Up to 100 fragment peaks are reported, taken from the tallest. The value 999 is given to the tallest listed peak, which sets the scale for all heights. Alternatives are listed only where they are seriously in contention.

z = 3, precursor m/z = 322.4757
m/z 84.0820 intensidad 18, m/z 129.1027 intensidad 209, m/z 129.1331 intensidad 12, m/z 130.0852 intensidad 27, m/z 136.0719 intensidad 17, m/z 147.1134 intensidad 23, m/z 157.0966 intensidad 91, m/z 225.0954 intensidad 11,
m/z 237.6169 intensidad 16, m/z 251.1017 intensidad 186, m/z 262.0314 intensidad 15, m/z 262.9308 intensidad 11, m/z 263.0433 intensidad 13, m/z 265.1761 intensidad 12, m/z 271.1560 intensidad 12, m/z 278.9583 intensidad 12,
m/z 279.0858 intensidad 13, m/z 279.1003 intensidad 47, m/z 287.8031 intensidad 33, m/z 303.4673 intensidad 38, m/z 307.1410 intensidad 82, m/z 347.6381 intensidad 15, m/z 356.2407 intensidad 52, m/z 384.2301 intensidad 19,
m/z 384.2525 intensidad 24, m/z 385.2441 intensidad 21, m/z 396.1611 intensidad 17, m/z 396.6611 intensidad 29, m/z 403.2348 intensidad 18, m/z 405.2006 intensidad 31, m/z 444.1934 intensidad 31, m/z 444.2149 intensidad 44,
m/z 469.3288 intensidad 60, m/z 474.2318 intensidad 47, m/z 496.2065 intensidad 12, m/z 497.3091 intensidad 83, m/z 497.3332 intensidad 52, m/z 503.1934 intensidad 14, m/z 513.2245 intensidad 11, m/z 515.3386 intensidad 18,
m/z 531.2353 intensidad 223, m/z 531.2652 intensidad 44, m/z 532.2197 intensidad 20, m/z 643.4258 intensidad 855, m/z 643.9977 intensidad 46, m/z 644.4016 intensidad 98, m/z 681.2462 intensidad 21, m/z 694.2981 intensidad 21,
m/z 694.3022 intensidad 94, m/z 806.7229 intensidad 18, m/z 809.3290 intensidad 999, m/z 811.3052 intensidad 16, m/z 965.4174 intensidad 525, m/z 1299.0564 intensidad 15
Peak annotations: 84.0820 = imm. K-NH3, 129.1027 = a2, 130.0852 = y1-NH3, 147.1134 = y1, 157.0966 = b2, 303.4673 = y7 3+, 307.1410 = y2, 396.1611 = y6-H2O 2+, 513.2245 = y4-H2O, 531.2353 = y4, 694.2981 = y5, 809.3290 = y6, 965.4174 = precursor
First choice: GVDYSHC[+57.0215]K, secure
Calculated monoisotopic mass: 964.4073 Da
Backbone bonds with an ion: 6 of 7
Residues the ladder does not order: S5-H6

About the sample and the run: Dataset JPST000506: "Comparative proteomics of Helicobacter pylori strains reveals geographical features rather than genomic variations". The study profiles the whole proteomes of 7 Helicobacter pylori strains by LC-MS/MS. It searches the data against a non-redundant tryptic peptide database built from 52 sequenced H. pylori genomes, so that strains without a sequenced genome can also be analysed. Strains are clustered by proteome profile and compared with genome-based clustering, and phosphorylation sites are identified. Experimental condition: organism: Helicobacter pylori. enzyme=trypsin.